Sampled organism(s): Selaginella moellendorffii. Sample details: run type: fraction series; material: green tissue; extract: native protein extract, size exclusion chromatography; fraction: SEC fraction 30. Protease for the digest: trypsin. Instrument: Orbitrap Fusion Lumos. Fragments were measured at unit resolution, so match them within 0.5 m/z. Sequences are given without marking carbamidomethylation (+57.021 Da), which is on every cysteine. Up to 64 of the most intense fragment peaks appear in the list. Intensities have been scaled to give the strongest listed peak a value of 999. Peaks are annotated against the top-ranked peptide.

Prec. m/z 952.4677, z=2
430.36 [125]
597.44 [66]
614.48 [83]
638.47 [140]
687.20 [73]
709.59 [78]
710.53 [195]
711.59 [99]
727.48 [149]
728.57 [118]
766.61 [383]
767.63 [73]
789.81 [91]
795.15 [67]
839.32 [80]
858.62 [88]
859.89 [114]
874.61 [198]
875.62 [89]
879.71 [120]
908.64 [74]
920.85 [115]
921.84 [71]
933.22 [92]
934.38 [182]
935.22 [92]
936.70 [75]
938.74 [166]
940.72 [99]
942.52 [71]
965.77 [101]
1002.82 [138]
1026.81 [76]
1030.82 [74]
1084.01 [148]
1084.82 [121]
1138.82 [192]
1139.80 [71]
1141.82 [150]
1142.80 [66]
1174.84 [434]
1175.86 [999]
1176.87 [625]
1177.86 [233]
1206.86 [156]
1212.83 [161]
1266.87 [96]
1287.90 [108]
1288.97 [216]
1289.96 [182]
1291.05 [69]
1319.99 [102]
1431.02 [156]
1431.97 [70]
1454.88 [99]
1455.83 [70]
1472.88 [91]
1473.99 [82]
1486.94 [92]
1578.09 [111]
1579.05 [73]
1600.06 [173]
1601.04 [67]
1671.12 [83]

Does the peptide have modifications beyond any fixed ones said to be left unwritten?
Yes. Modification list: dioxidation on W6 and oxidation on M9.

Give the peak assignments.
638.47	y6
709.59	y7 +A
766.61	y8 +G
879.71	y9 +I
1026.81	y10 +M(ox)
1141.82	y11 +D
1212.83	y12 +A
1431.02	y13 +W(diox)
1578.09	y14 +F
789.81	y14 2+
839.32	y15 2+ +V
1138.82	b10
1266.87	b12 +GA
1486.94	b14 +GY
1600.06	b15 +I
1671.12	b16 +A
767.63	y8 13C
1139.80	b10 13C
1142.80	y11 13C
1431.97	y13 13C
1579.05	y14 13C
1601.04	b15 13C

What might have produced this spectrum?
{"GGLVFW(diox)ADM(ox)IGAGYIASK": 0.90}

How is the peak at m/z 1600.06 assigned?
The annotation at m/z 1600.06 is b15, which stands for the first 15 residues (GGLVFWADMIGAGYI), charge 1+.

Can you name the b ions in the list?
b10, b12, b14, b15 and b16.

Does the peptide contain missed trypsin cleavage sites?
None were missed.

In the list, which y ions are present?
y6, y7, y8, y9, y10, y11, y12, y13, y14 and y15.